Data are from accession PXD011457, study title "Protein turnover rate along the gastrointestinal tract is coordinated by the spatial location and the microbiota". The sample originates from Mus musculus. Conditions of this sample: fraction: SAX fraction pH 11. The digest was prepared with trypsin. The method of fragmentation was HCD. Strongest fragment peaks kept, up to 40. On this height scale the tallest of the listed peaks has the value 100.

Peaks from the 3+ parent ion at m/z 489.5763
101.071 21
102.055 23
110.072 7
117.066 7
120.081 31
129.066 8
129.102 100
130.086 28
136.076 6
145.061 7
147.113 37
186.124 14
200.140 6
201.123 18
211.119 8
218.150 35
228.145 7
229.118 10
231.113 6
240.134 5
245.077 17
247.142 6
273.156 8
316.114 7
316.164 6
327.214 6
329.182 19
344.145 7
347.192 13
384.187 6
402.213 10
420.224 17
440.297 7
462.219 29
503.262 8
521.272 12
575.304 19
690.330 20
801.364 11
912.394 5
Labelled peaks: 147.113 = y1 +K, 218.150 = y2 +A, 347.192 = y3 +E, 462.219 = y4 +D, 575.304 = y5 +I, 690.330 = y6 +D, 145.061 = b2 +SG, 273.156 = b3 +K, 420.224 = b4 +F, 521.272 = b5 +T, 129.102 = y1-H2O, 130.086 = y1-NH3, 200.140 = y2-H2O, 201.123 = y2-NH3, 329.182 = y3-H2O, 801.364 = y7-NH3, 402.213 = b4-H2O, 316.164 = b6-H2O^2, 117.066 = a2, 186.124 = internal GK, 229.118 = internal DI, 245.077 = internal DE, 316.114 = internal DEA, 344.145 = internal DID, 101.071 = imm. Q, 102.055 = imm. E, 120.081 = imm. F
Match: SGKFTQQDIDEAK
How sure: 99%
Alternatives: n/a
Monoisotopic mass: 1465.7049 Da; Precursor mass error: +1.5 ppm; Matched intensity: 86%; Protein: Presequence protease, mitochondrial (Pitrm1, Q8K411); Organism: Mus musculus; Neutral mass: 1465.707 Da; Residues whose order the peaks leave open: S1-G2